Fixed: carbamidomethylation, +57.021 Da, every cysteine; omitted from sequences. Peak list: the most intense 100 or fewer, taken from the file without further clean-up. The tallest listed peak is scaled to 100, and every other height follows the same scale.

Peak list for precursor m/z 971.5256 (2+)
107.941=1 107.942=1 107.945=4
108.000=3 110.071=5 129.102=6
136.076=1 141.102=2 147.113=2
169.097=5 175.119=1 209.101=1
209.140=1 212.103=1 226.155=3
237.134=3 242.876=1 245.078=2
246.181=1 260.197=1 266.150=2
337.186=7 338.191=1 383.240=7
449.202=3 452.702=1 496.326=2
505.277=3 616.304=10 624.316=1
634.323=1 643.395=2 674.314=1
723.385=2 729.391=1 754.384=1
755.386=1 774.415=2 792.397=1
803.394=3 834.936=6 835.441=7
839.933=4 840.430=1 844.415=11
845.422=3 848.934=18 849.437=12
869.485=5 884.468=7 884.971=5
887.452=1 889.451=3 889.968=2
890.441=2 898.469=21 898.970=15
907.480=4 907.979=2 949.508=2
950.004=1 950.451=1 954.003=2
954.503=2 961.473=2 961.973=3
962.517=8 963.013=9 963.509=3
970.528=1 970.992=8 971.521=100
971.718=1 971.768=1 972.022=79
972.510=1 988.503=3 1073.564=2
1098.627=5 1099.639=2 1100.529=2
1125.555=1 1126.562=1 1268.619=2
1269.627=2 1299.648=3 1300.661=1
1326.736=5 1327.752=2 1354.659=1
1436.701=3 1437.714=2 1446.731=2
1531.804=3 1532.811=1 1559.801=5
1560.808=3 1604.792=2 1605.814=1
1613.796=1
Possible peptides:
- GRSSLDLDKTPEFLHVK	99%
Chemical formula: C86H140N24O27
Monoisotopic mass: 1941.0320 Da
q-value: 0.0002
Taxon: Homo sapiens
Precursor neutral mass: 1941.037 Da
Fragment annotation: 147.113 -> y_1; 246.181 -> y_2; 383.240 -> y_3; 496.326 -> y_4; 643.395 -> y_5; 869.485 -> y_7; 1098.627 -> y_9; 1326.736 -> y_11; 616.304 -> b_6; 729.391 -> b_7; 844.415 -> b_8; 1073.564 -> b_10; 1299.648 -> b_12; 1446.731 -> b_13; 1559.801 -> b_14; 848.934 -> b_15^2; 898.469 -> b_16^2; 129.102 -> y_1-H2O; 839.933 -> b_15-H2O^2; 889.451 -> b_16-H2O^2; 889.968 -> b_16-NH3^2; 1531.804 -> a_14; 962.517 -> p-H2O^2; 971.521 -> p^2; 209.140 -> HV-CO internal; 237.134 -> HV internal; 624.316 -> PEFLH internal; 723.385 -> PEFLHV internal; 110.071 -> immonium H; 840.430 -> b_15-H2O^2 iso1; 845.422 -> b_8 iso1; 849.437 -> b_15^2 iso1; 898.970 -> b_16^2 iso1; 963.013 -> p-H2O^2 iso1; 963.509 -> p-H2O^2 iso2; 972.022 -> p^2 iso1; 1099.639 -> y_9 iso1; 1300.661 -> b_12 iso1; 1532.811 -> a_14 iso1; 1560.808 -> b_14 iso1

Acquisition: The sample material stems from Homo sapiens. Sample details: material: right atrium biopsy; clinical group: mitral valve regurgitation; fraction: 10. Protease used: trypsin. Setup: Q Exactive, HCD.